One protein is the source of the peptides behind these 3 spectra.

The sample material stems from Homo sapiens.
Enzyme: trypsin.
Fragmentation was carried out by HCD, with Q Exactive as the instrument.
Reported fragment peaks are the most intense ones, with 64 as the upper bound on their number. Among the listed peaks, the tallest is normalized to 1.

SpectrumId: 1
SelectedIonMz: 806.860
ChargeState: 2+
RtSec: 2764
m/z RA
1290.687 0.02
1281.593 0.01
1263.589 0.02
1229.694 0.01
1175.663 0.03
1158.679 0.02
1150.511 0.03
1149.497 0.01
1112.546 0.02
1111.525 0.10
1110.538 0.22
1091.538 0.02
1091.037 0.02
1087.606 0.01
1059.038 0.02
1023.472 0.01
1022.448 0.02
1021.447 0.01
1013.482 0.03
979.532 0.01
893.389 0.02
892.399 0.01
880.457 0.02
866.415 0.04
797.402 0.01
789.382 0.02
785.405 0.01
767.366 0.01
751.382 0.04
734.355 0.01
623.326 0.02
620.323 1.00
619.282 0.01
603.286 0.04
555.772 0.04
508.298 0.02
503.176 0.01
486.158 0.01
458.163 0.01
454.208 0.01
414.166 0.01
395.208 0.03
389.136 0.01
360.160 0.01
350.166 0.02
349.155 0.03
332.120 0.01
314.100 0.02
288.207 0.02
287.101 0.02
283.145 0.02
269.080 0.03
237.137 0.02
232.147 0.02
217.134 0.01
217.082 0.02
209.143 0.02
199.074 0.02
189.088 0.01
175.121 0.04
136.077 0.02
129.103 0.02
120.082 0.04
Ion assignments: 175.121 = y1 +R, 232.147 = y2 +G, 395.208 = y3 +Y, 508.298 = y4 +I, 623.326 = y5 +D, 751.382 = y6 +Q, 866.415 = y7 +D, 1013.482 = y8 +F, 1110.538 = y9 +P, 555.772 = y9 2+, 1281.593 = y11 +GN, 217.082 = b2 +DT, 389.136 = b4 +DG, 503.176 = b5 +N, 734.355 = y6-NH3, 1263.589 = y11-H2O, 199.074 = b2-H2O, 314.100 = b3-H2O, 486.158 = b5-NH3, 189.088 = a2, 287.101 = internal DGN, 360.160 = internal PFD, 120.082 = F immonium, 136.077 = Y immonium
Likeliest peptide: DTDGNPFDQDIYGR 99%

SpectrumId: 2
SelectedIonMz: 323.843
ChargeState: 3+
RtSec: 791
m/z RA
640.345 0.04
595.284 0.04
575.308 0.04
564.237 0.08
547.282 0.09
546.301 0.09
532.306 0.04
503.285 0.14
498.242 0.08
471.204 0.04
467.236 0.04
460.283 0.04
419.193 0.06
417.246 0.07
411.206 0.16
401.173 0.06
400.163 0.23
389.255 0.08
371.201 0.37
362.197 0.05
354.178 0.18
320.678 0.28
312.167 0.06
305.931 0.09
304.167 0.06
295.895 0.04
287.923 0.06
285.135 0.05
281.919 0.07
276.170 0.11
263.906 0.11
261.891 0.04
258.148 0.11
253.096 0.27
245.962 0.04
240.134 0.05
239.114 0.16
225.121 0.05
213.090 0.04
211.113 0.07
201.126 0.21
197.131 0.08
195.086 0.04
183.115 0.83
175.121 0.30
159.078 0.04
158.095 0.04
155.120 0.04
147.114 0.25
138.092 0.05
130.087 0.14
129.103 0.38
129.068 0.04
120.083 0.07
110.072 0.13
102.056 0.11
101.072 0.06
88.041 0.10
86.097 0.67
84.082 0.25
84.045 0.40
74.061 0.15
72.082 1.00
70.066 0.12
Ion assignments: 147.114 = y1 +K, 74.061 = y1 2+, 138.092 = y2 2+ +Q, 503.285 = y4 +DL, 640.345 = y5 +H, 320.678 = y5 2+, 371.201 = y6 2+ +T, 129.103 = y1-H2O, 130.087 = y1-NH3, 258.148 = y2-NH3, 312.167 = y5-NH3 2+, 362.197 = y6-H2O 2+, 211.113 = b2-H2O, 102.056 = a1, 201.126 = a2, 239.114 = internal TH, 253.096 = internal HD, 72.082 = V immonium, 84.045 = E-H2O immonium, 84.082 = K-NH3 immonium, 86.097 = L/I immonium, 88.041 = D immonium, 101.072 = Q immonium, 110.072 = H immonium
Likeliest peptide: EVTHDLQK 95%

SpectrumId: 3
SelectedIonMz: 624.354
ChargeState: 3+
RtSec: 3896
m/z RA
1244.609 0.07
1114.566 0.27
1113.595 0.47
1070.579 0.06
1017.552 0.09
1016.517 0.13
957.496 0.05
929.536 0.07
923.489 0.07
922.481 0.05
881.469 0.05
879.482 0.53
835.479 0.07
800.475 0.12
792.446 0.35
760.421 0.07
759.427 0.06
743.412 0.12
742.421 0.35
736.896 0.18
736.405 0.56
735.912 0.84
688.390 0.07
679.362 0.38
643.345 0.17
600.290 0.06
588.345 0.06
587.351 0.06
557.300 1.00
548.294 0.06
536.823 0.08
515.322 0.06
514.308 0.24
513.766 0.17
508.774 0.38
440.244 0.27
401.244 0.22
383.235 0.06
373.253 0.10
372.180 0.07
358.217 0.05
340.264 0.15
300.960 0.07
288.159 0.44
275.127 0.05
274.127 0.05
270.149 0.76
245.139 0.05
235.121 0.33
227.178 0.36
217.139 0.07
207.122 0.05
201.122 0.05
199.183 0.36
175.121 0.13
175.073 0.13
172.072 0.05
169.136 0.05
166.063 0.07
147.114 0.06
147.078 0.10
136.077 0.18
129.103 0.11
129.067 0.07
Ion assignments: 175.121 = y1 +R, 514.308 = y4 +PLE, 643.345 = y5 +E, 742.421 = y6 +V, 879.482 = y7 +H, 440.244 = y7 2+, 1016.517 = y8 +H, 508.774 = y8 2+, 1113.595 = y9 +P, 557.300 = y9 2+, 1244.609 = y10 +M, 735.912 = y12 2+ +IL, 792.446 = y13 2+ +I, 175.073 = b2 +SS, 288.159 = b3 +L, 401.244 = b4 +I, 679.362 = b12 2+, 548.294 = y9-H2O 2+, 270.149 = b3-H2O, 383.235 = b4-H2O, 147.078 = a2, 199.183 = internal LI-CO, 227.178 = internal LI, 235.121 = internal PH, 275.127 = internal HH, 340.264 = internal LII, 372.180 = internal PHH
Likeliest peptide: SSLIILMPHHVEPLER 99%

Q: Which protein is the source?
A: Serpin H1 (SERPINH1, P50454).

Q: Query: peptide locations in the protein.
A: SSLIILMPHHVEPLER (265-280), EVTHDLQK (312-319), DTDGNPFDQDIYGR (360-373).

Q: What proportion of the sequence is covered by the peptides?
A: They cover 38 of 418 residues (9%).